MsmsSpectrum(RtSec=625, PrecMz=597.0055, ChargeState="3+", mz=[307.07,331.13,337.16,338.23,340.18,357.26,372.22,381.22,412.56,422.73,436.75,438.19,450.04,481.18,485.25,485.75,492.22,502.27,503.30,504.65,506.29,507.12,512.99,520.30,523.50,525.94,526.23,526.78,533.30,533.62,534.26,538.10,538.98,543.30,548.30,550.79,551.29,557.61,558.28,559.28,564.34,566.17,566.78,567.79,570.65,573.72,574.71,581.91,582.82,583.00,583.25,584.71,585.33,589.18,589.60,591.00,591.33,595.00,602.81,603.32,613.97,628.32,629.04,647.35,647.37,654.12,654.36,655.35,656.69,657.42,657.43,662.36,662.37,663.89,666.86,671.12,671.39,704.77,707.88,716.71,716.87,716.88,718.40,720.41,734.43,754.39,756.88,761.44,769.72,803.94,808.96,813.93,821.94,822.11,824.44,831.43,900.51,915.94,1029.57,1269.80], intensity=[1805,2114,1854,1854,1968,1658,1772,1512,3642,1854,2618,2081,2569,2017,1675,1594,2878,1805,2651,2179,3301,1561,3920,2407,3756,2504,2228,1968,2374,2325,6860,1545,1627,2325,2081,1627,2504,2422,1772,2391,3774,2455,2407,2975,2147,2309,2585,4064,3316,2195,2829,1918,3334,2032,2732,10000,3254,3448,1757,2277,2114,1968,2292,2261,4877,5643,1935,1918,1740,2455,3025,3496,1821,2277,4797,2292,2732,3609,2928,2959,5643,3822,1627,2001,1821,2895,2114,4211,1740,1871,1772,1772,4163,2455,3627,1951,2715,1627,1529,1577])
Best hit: RVYDKVQNEAKTPLK - 99%
Elemental formula: C79H133N23O24; Precursor error: +3.0 ppm; Explained intensity: 21%; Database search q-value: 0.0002; From protein: Long-chain-fatty-acid--CoA ligase 5 (Acsl5, Q8JZR0); Residues: 357-371; Stretches of unproven order: R1-D4, A10-T12, P13-L14
Assignments: {"b6-H2O^2+": 372.22, "b6^2+": 381.22, "b8^2+": 502.27, "b4": 534.26, "b9-NH3^2+": 558.28, "b9^2+": 566.78, "precursor-H2O^3+": 591.00, "precursor-NH3^3+": 591.33, "y6": 657.43, "b5": 662.36, "b12-H2O^2+": 707.88, "b12^2+": 716.88, "b13-NH3^2+": 756.88, "b6": 761.44, "b14^2+": 821.94, "y8": 900.51}

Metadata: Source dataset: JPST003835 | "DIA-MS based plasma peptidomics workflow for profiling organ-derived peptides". Organism of origin: Mus musculus. Experimental condition: material: liver; extract: endogenous peptide extract. Note that the peptides were measured with no protease digestion. MS/MS acquired on timsTOF HT.